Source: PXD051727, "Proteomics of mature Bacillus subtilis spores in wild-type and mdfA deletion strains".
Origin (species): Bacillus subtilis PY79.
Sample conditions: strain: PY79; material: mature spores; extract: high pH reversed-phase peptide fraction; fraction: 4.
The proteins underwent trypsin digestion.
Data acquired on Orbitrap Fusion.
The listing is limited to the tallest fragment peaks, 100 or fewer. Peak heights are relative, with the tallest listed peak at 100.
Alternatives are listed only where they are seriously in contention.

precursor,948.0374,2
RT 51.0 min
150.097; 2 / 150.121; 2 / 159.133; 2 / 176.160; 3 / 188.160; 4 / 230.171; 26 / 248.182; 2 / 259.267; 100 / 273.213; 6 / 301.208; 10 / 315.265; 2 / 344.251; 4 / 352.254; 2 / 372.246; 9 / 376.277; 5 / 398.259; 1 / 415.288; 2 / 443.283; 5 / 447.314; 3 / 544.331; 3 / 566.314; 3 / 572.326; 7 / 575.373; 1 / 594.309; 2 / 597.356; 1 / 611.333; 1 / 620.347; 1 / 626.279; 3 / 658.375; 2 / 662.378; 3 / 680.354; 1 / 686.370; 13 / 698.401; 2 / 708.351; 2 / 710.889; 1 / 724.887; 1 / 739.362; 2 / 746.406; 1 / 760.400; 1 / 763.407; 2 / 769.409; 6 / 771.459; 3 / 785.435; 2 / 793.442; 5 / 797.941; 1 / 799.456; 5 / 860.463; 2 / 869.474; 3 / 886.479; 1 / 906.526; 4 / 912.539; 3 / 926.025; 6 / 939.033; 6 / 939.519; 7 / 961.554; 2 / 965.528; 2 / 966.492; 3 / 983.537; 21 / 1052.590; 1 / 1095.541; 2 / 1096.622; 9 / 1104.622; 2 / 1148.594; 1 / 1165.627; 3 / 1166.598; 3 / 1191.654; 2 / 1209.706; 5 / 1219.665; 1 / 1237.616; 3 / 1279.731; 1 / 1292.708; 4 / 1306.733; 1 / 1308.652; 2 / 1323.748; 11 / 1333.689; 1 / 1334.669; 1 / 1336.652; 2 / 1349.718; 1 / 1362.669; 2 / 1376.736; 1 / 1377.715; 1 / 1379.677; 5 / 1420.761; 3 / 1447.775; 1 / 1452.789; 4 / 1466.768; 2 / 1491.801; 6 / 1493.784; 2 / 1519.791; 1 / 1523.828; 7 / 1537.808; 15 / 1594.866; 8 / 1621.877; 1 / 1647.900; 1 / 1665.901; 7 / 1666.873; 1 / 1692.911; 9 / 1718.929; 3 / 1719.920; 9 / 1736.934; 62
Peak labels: no ion series assigned
Interpretation: unidentified
Measured neutral mass: 1894.060 Da